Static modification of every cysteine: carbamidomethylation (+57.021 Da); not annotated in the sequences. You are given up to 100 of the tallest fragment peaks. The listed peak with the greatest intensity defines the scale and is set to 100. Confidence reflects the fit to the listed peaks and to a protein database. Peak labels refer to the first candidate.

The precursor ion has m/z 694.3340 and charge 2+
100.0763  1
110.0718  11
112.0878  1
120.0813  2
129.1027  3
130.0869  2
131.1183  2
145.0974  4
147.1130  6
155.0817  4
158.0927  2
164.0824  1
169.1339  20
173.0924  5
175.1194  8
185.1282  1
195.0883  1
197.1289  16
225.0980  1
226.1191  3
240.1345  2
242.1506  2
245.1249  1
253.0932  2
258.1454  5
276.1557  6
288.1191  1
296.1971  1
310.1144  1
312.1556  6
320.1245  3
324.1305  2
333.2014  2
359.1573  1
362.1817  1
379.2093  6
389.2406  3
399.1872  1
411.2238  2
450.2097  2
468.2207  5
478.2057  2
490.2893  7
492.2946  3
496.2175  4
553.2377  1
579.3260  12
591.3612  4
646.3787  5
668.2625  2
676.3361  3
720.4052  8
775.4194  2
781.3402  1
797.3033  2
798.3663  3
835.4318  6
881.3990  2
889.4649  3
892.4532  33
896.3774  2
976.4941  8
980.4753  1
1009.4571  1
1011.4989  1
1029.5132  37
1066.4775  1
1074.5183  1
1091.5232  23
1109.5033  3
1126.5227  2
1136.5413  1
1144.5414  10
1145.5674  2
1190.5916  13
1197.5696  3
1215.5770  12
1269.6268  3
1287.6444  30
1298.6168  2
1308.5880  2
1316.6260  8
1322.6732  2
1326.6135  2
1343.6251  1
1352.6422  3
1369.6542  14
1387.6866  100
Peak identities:
1029.5132 → y9
892.4532 → y8
1215.5770 → y11
110.0718 → imm. H
1144.5414 → y10
175.1194 → y1
1316.6260 → y12
720.4052 → y6
379.2093 → y3
835.4318 → y7
468.2207 → a5
173.0924 → b2
591.3612 → y5
496.2175 → b5
145.0974 → a2
155.0817 → b2-H2O
492.2946 → y4
1197.5696 → y11-H2O
226.1191 → b3-H2O
1126.5227 → y10-H2O
896.3774 → b9
120.0813 → imm. F
324.1305 → int ADH
158.0927 → y1-NH3
797.3033 → b8
478.2057 → b5-H2O
668.2625 → b7
1298.6168 → y12-H2O
362.1817 → y3-NH3
288.1191 → int TAD
1009.4571 → b10
1011.4989 → y9-H2O
112.0878 → imm. R-NH3
359.1573 → b4
1066.4775 → b11
553.2377 → b6
310.1144 → int DHG
Leading candidate: ATADHGDEVIGFR
Chance of being right: 99%
Calculated mass: 1386.6528 Da
Mass error: +0.5 ppm
Matched intensity: 37%
From protein: ATP-dependent 6-phosphofructokinase (pfkA2, A0ABY3ZCT0)
Residues the ladder does not order: none

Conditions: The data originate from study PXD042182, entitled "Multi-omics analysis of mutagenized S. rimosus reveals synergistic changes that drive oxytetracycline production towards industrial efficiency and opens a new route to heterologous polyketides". In terms of species, the sample is from Streptomyces rimosus subsp. rimosus. The sample: material: cells. Digest: trypsin. Which instrument? Q Exactive HF. Charge deconvolution was applied to those fragments whose charge was readable.